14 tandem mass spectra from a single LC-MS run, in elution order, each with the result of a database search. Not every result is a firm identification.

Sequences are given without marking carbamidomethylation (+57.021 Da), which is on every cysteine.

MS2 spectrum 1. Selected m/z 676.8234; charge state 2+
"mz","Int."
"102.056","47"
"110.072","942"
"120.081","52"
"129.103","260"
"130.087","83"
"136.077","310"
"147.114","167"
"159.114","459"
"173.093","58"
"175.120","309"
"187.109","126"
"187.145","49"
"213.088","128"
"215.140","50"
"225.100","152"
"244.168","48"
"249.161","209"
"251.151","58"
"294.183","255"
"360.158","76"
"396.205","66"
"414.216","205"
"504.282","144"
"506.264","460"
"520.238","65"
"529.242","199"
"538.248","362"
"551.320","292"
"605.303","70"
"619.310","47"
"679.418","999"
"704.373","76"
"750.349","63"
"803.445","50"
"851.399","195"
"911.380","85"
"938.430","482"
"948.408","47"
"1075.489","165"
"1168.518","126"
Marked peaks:
- y(1), 175.120
- y(4), 504.282
- y(5), 619.310
- y(6), 750.349
- y(7), 851.399
- y(8), 938.430
- y(9), 1075.489
- y(9)++, 538.248
- b(3), 414.216
- y(9)-H2O++, 529.242
- b(3)-H2O, 396.205
- a(2), 249.161
- internal TI-CO, 187.145
- internal TI, 215.140
- internal HS, 225.100
- internal IH, 251.151
- immonium H, 110.072
- immonium Y, 136.077
Assignment: YIHSTMDTIDR via the M+1 peak (prob. 99%)

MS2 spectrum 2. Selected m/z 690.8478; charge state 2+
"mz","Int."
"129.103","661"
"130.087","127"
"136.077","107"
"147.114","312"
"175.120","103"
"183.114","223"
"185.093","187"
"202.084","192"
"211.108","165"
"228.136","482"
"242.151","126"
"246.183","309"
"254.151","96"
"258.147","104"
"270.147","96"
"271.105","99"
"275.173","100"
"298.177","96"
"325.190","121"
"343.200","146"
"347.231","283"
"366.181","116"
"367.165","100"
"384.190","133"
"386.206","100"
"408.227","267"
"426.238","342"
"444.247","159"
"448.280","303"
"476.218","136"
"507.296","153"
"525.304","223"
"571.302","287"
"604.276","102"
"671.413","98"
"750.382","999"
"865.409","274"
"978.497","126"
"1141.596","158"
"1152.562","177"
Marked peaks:
- y(1), 147.114
- y(2), 275.173
- y(6), 750.382
- y(7), 865.409
- y(8), 978.497
- y(10), 1152.562
- b(2), 228.136
- y(1)-H2O, 129.103
- y(1)-NH3, 130.087
- y(2)-NH3, 258.147
- y(3)-NH3, 386.206
- b(2)-NH3, 211.108
- b(4)-H2O, 384.190
- internal PSYQ, 476.218
- internal PSYQQ, 604.276
- immonium Y, 136.077
Assignment: INSSIDPSYQQK via the M+1 peak (prob. 99%)

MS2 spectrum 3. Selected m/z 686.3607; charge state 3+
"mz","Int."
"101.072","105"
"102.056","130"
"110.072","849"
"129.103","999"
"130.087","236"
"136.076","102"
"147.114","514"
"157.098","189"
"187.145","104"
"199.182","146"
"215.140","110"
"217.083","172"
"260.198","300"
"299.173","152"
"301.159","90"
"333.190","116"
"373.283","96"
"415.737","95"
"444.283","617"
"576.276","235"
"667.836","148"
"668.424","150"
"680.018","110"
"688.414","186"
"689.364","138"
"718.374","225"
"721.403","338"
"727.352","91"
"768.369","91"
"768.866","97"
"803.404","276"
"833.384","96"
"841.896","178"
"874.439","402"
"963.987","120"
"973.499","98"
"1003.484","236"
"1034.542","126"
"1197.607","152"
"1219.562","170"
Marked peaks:
- y(1), 147.114
- y(2), 260.198
- y(3), 373.283
- y(3)++, 187.145
- y(9), 1034.542
- y(10), 1197.607
- y(11)++, 667.836
- y(17)++, 963.987
- b(7), 721.403
- b(15)++, 841.896
- y(1)-H2O, 129.103
- y(1)-NH3, 130.087
- b(14)-H2O++, 768.369
- b(14)-NH3++, 768.866
- b(15)-NH3++, 833.384
- prec-NH3+++, 680.018
- internal DT, 217.083
- immonium E, 102.056
- immonium H, 110.072
- immonium Y, 136.076
Assignment: KGDIVAHHYDTTNTELIK via the M+2 peak (prob. 90%)

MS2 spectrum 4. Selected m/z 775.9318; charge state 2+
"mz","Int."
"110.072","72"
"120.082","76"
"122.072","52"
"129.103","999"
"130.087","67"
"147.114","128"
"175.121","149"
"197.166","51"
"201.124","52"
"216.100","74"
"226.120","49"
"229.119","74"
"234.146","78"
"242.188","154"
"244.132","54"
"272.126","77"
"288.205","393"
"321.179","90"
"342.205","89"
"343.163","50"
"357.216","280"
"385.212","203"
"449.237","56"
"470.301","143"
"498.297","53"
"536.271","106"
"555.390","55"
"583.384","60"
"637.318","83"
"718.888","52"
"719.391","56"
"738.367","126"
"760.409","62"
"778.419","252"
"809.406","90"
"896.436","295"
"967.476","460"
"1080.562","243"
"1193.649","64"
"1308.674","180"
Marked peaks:
- y(1), 147.114
- y(2), 234.146
- y(3), 321.179
- y(4), 449.237
- y(5), 536.271
- y(6), 637.318
- y(7), 738.367
- y(8), 809.406
- y(9), 896.436
- y(10), 967.476
- y(11), 1080.562
- y(12), 1193.649
- y(13), 1308.674
- y(14)++, 718.888
- b(2), 242.188
- b(3), 357.216
- b(4), 470.301
- b(5), 583.384
- y(1)-H2O, 129.103
- y(1)-NH3, 130.087
- a(5), 555.390
- internal DL-CO, 201.124
- internal SQ, 216.100
- internal DL, 229.119
- internal KD, 244.132
- internal DLL, 342.205
- y(14)++ isotope, 719.391
Assignment: LKDLLASATTSQSSK via the M+1 peak (prob. 99%)

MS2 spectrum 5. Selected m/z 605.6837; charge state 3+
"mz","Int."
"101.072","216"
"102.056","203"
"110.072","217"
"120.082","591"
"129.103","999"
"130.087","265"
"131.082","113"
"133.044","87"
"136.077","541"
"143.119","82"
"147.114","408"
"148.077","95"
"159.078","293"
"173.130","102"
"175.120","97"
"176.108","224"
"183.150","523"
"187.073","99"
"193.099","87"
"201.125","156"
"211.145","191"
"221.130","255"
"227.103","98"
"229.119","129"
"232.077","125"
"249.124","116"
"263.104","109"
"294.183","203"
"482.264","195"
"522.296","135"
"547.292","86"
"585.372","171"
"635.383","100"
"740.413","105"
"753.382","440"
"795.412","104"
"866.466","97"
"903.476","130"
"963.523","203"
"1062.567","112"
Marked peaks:
- y(1), 147.114
- y(6), 740.413
- y(7), 903.476
- y(1)-H2O, 129.103
- y(1)-NH3, 130.087
- immonium Q, 101.072
- immonium H, 110.072
- immonium Y, 136.077
Assignment: KLDLLSLQYSQHQIK via the M+1 peak (prob. 60%)

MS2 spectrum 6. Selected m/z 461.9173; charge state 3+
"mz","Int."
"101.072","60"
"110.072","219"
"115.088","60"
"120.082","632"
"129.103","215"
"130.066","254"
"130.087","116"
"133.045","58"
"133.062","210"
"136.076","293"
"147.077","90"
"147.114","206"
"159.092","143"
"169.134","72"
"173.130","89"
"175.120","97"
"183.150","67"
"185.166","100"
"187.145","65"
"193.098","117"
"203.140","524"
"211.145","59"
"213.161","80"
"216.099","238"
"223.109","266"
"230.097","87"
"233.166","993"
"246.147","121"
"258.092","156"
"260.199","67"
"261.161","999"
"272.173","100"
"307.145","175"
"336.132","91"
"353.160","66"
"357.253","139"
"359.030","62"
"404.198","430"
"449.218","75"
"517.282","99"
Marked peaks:
- y(1), 147.114
- y(2), 307.145
- y(3), 404.198
- y(4), 517.282
- b(2), 216.099
- b(3), 353.160
- y(1)-H2O, 129.103
- y(1)-NH3, 130.087
- b(3)-NH3, 336.132
- b(4)-NH3, 449.218
- a(1), 101.072
- immonium H, 110.072
- immonium C(cam), 133.045
- immonium W, 159.092
Assignment: QSHLWTILPCK via the M+1 peak (prob. 99%)

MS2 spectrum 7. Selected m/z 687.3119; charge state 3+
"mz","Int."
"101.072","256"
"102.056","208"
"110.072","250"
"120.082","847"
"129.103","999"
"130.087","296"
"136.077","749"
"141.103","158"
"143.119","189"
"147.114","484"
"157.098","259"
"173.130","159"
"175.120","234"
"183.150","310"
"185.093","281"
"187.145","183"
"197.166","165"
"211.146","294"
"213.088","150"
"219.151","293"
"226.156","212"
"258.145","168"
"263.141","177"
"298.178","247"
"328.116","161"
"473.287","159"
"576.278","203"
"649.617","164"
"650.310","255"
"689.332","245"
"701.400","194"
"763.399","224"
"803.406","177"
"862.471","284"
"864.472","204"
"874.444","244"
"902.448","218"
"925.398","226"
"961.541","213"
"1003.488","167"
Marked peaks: none made
Assignment: unidentified

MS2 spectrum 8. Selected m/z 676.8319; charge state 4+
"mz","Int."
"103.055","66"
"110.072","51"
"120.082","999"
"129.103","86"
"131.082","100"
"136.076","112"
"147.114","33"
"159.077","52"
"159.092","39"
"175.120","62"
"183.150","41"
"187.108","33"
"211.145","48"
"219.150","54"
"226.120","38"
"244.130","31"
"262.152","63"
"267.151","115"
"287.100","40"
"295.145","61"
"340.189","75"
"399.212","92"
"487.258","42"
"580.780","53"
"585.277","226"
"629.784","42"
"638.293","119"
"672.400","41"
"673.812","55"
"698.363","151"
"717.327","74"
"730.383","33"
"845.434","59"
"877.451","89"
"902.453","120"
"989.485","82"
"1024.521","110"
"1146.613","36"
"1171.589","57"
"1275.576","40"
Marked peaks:
- y(1), 175.120
- y(2), 262.152
- y(3), 399.212
- y(5), 585.277
- y(6), 698.363
- y(7), 845.434
- y(8), 902.453
- y(9), 989.485
- y(11)++, 580.780
- y(12), 1275.576
- y(12)++, 638.293
- y(13)++, 673.812
- y(14)++, 717.327
- b(2), 295.145
- b(7), 877.451
- b(8), 1024.521
- b(9), 1171.589
- y(12)-NH3++, 629.784
- a(2), 267.151
- internal SA-CO, 131.082
- internal SA, 159.077
- internal PL-CO, 183.150
- internal VS, 187.108
- internal PL, 211.145
- internal DK, 244.130
- internal N[+0.9840]GN, 287.100
- internal PLE, 340.189
- internal PLEF, 487.258
- immonium H, 110.072
- immonium F, 120.082
Assignment: FFDKPLEFFVSAN[+0.9840]GNSGFLGEHSR via the M+1 peak (prob. 90%)

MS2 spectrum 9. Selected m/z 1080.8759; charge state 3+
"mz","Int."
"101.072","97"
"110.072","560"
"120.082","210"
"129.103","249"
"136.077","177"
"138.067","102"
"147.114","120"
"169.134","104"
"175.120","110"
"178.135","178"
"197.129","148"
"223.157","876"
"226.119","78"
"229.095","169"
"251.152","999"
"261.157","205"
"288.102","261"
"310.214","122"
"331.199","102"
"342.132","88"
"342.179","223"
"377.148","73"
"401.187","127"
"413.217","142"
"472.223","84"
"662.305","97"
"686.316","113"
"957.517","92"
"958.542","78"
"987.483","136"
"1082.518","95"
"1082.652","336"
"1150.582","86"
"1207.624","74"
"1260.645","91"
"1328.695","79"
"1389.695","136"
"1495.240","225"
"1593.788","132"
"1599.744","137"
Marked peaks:
- y(1), 147.114
- y(2), 261.157
- y(5), 686.316
- y(8), 987.483
- b(2), 251.152
- y(1)-H2O, 129.103
- a(2), 223.157
- internal PV-CO, 169.134
- internal PV, 197.129
- internal LPV, 310.214
- internal PED, 342.132
- internal FDN, 377.148
- immonium H, 110.072
- immonium F, 120.082
- immonium Y, 136.077
Assignment: HLPVLVFNADKEFEPEDSAITSIYFDNK via the M+2 peak (prob. 50%); or HLPVLVFN[+0.9840]ADKEFEPEDSAITSIYFDNK via the M+1 peak (prob. 5%)

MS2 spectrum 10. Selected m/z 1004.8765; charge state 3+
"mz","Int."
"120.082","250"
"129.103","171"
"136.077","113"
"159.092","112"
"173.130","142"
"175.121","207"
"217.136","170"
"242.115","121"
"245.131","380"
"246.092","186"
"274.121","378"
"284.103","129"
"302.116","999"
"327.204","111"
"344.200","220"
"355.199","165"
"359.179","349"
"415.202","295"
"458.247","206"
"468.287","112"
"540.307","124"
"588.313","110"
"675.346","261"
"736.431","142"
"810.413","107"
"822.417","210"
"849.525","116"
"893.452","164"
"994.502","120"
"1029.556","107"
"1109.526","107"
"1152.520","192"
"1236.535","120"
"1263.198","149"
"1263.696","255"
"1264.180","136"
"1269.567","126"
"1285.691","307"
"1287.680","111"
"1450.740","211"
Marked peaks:
- y(7), 893.452
- y(11), 1285.691
- y(18)++, 1029.556
- y(23)++, 1263.198
- b(2), 302.116
- b(3), 415.202
- y(1)-H2O, 129.103
- b(2)-H2O, 284.103
- b(8)-H2O, 822.417
- a(2), 274.121
- internal PGS, 242.115
- internal VVQ, 327.204
- internal EKP, 355.199
- internal PGSIL, 468.287
- immonium F, 120.082
- immonium W, 159.092
- y(23)++ isotope, 1263.696
Assignment: DWIAPGSILPTFAVEKPPVVQVQEFDK via the M+2 peak (prob. 60%)

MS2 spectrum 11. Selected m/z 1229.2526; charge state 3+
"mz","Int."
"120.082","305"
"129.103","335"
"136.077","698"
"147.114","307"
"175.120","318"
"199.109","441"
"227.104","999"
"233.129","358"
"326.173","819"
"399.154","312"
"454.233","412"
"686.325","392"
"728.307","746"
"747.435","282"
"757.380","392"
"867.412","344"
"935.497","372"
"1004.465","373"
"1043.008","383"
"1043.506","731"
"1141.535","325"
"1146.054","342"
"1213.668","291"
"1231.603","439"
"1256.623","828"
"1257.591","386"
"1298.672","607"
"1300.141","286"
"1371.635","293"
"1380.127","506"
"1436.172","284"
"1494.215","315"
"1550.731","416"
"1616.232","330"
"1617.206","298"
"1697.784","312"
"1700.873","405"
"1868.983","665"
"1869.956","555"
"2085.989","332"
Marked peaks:
- y(1), 175.120
- y(7), 867.412
- y(8), 1004.465
- y(9), 1141.535
- y(17), 2085.989
- y(17)++, 1043.506
- y(21)++, 1256.623
- y(22)++, 1300.141
- y(23)++, 1380.127
- y(25)++, 1494.215
- y(26)++, 1550.731
- y(27)++, 1616.232
- b(5), 454.233
- y(6)-H2O, 686.325
- y(23)-NH3++, 1371.635
- internal PEV, 326.173
- immonium F, 120.082
- immonium Y, 136.077
Assignment: GAPEVMLDICSPESLPTN[+0.9840]FEELLHHYTHSGFR via the M+1 peak (prob. 90%)

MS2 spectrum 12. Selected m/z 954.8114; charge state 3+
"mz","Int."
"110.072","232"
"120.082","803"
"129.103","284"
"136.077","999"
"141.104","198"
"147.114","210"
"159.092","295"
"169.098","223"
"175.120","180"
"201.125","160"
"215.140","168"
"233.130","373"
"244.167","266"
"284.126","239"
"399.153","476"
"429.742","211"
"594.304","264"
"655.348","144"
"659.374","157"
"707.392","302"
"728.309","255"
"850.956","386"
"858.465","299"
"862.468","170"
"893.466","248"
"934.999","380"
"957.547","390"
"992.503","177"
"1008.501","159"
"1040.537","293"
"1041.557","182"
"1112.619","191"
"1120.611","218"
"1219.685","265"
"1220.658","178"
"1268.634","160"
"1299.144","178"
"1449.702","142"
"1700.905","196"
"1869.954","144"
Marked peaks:
- y(1), 147.114
- y(2), 244.167
- y(5), 655.348
- b(6), 594.304
- b(7), 707.392
- b(8), 893.466
- b(9), 1040.537
- b(11), 1268.634
- y(1)-H2O, 129.103
- immonium H, 110.072
- immonium F, 120.082
- immonium Y, 136.077
- immonium W, 159.092
Assignment: SAAHNILWFVEPYQDGTLYYFTPK via the M+2 peak (prob. 90%)

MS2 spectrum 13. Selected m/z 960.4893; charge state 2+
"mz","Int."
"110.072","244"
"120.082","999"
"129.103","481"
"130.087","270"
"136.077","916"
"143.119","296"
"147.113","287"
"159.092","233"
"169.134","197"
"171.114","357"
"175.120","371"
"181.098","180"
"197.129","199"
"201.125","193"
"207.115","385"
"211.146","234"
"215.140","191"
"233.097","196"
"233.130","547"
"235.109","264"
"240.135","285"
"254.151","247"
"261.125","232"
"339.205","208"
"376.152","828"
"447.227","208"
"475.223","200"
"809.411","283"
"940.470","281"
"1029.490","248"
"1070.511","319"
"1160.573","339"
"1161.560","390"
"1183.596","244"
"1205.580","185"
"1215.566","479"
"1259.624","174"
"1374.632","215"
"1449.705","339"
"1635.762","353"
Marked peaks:
- y(1), 147.113
- y(7), 940.470
- y(10), 1259.624
- b(2), 171.114
- y(1)-H2O, 129.103
- y(1)-NH3, 130.087
- a(2), 143.119
- internal PYD, 376.152
- internal PYDV, 475.223
- immonium F, 120.082
- immonium Y, 136.077
Assignment: GIIPYDVGYMEFCLLK via the M+2 peak (prob. 90%)

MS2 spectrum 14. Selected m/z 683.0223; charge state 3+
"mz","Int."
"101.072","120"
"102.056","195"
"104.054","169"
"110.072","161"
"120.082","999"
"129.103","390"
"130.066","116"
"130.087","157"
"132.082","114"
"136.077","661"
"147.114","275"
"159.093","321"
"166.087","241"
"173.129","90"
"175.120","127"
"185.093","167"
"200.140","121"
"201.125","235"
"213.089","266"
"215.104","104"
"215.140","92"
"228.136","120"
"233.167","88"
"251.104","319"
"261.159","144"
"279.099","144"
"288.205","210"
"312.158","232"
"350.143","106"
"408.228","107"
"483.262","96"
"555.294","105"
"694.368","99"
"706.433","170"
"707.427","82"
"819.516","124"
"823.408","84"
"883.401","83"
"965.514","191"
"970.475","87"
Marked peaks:
- y(1), 147.114
- y(2), 261.159
- y(3), 408.228
- y(4), 555.294
- y(8), 965.514
- y(8)++, 483.262
- b(7), 883.401
- y(1)-H2O, 129.103
- y(1)-NH3, 130.087
- internal PD-CO, 185.093
- internal PD, 213.089
- internal DV, 215.104
- internal DY-CO, 251.104
- internal DY, 279.099
- internal VPD, 312.158
- immonium F, 120.082
- immonium Y, 136.077
- immonium W, 159.093
Assignment: IYWADYAVVPDVVFFNK via the M+1 peak (prob. 90%)

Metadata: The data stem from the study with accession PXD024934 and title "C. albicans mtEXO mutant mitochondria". Species: Candida albicans. Sample conditions: material: isolated mitochondria; extract: FASP trypsin digest. The proteins had been digested by trypsin. Mass spectrometer: LTQ Orbitrap Elite. Fragmentation method: HCD.